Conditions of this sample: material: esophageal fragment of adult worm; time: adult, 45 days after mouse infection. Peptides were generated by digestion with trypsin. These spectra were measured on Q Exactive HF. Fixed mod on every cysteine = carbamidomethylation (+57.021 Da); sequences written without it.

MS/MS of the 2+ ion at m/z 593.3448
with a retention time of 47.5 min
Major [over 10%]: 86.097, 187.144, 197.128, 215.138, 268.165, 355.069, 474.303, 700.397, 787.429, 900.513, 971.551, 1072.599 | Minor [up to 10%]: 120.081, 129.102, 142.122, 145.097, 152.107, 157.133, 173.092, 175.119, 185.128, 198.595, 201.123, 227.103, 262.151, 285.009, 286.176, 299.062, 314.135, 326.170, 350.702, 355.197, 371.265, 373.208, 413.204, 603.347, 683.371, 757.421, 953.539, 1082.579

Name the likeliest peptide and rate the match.
* LTALSPEVISR: 99%

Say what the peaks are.
immonium L/I = 86.097 | int(TA-CO) = 145.097 | int(AL-CO) = 157.133 | int(TA) = 173.092 | y1 = 175.119 | int(AL) = 185.128 | a2 = 187.144 | b2-H2O = 197.128 | int(LS) = 201.123 | b2 = 215.138 | int(PE) = 227.103 | y2 = 262.151 | b3-H2O = 268.165 | b3 = 286.176 | int(SPE) = 314.135 | int(PEV) = 326.170 | y6^2 = 350.702 | int(TALS) = 373.208 | int(SPEV) = 413.204 | y4 = 474.303 | y5 = 603.347 | y6-NH3 = 683.371 | y6 = 700.397 | y7 = 787.429 | y8 = 900.513 | y9-H2O = 953.539 | y9 = 971.551 | y10 = 1072.599

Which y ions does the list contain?
y1, y2, y4, y5, y6, y7, y8, y9 and y10.